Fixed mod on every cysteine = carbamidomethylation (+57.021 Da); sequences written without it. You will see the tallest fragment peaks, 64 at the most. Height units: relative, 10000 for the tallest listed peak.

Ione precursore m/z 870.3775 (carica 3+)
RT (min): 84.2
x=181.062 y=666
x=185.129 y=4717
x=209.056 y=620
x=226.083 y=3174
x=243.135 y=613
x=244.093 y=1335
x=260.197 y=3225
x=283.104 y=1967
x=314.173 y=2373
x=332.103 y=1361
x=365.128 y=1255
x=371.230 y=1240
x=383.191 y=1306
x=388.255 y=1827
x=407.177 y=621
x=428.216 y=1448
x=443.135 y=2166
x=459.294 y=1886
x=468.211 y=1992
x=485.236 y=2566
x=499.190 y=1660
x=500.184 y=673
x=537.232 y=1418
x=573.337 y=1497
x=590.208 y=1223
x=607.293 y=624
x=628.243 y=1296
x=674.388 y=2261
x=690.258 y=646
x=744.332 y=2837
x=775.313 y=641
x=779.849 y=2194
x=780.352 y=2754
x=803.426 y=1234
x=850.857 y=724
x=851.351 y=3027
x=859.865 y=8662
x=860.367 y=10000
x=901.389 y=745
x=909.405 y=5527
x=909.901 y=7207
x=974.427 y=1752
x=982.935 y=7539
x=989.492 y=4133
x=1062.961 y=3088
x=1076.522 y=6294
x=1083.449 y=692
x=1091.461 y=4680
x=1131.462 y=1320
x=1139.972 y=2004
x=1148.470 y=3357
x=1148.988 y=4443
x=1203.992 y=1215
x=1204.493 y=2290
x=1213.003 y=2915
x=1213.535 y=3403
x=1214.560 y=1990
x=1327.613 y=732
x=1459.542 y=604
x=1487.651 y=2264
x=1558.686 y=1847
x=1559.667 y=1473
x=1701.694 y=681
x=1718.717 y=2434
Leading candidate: ALENGCFVCACNHSGEETNAQLK 0.99
Molecular formula: C105H165N33O39S3
Mass error: +0.1 ppm
Bond coverage: 19 of 22
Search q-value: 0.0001
Observed mass: 2608.111 Da
Residues whose order the peaks leave open: A1-L2, G15-E16, L22-K23
Peak identities: 185.129: b2+; 226.083: EN-H2O internal; 243.135: LE internal; 244.093: EN internal; 260.197: y2+; 314.173: b3+; 332.103: NGC internal; 365.128: GCF internal; 371.230: y3-NH3+; 388.255: y3+; 407.177: CFV internal; 428.216: b4+; 459.294: y4+; 468.211: b5-NH3+; 485.236: b5+; 573.337: y5+; 607.293: y11++; 628.243: b6-NH3+; 674.388: y6+; 744.332: y13++; 775.313: b7-NH3+; 779.849: y14++; 780.352: y14++ M+1; 803.426: y7+; 850.857: y15-H2O++; 851.351: y15-NH3++; 859.865: y15++; 860.367: y15++ M+1; 909.405: y16++; 909.901: y16++ M+1; 974.427: y17-NH3++; 982.935: y17++; 989.492: y9+; 1062.961: y18++; 1076.522: y10+; 1091.461: y19++; 1139.972: y20-NH3++; 1148.470: y20++; 1203.992: y21-H2O++; 1204.493: y21-NH3++; 1213.003: y21++; 1327.613: y12+; 1487.651: y13+; 1558.686: y14+; 1701.694: y15-NH3+; 1718.717: y15+

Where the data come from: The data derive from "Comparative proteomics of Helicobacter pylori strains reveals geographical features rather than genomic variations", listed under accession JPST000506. Experimental condition: organism: Helicobacter pylori. Protease used: trypsin.